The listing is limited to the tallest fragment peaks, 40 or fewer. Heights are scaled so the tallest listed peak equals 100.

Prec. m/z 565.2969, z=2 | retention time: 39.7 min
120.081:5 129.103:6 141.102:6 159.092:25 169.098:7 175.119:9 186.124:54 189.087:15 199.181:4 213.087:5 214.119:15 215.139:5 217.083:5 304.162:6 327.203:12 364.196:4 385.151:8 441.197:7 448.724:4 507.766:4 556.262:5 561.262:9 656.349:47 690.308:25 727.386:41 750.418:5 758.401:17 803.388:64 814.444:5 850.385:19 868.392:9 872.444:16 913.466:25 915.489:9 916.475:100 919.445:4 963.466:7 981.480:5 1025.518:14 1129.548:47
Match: NVIIEQEER (99%)
Mods: none
Monoisotopic mass: 1128.5775 Da
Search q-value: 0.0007
Order taken from the database: N1-V2, Q6-E7
Peaks accounted for:
175.119 → y1
304.162 → y2
561.262 → y4
690.308 → y5
803.388 → y6
916.475 → y7
214.119 → b2
327.203 → b3
186.124 → a2

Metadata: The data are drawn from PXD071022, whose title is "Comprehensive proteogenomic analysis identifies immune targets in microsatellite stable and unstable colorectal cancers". Organism: Homo sapiens. Sample conditions: material: primary tumor tissue (colon); clinical group: colorectal adenocarcinoma; extract: HLA class I peptides (W6/32 immunoprecipitation). A protease was not used on the sample before the peptides were measured. The experiment used Orbitrap Ascend as its mass spectrometer.